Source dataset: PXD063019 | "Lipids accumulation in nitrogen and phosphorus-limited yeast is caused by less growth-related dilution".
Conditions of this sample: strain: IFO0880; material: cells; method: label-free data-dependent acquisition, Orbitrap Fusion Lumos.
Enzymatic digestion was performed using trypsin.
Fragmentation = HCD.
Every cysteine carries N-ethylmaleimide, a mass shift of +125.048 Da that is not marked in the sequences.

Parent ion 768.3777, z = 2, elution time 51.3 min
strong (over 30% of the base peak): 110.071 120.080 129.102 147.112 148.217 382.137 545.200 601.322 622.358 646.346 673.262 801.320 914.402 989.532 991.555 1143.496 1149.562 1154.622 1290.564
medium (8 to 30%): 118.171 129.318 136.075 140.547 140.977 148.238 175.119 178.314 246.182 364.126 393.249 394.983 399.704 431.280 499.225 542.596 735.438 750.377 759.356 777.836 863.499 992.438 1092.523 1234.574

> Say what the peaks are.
[(147.112, "y1 +K"), (246.182, "y2 +V"), (393.249, "y3 +F"), (622.358, "y5 +TQ"), (735.438, "y6 +I"), (863.499, "y7 +Q"), (991.555, "y8 +Q"), (1154.622, "y9 +Y"), (646.346, "y10^2+ +H"), (382.137, "b3 +DEH"), (545.200, "b4 +Y"), (673.262, "b5 +Q"), (801.320, "b6 +Q"), (914.402, "b7 +I"), (1143.496, "b9 +TQ"), (1290.564, "b10 +F"), (129.102, "y1-H2O"), (364.126, "b3-H2O"), (499.225, "b8-H2O^2+"), (110.071, "immonium H"), (120.080, "immonium F"), (136.075, "immonium Y")]

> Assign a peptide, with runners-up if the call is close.
DEHYQQITQFVK
Estimated confidence: 0.99
Close rivals: none

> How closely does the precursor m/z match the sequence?
Since the calculated m/z is 768.3781, the error works out to -0.5 ppm.

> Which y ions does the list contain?
y1, y2, y3, y5, y6, y7, y8, y9 and y10.

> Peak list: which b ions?
b3, b4, b5, b6, b7, b9 and b10.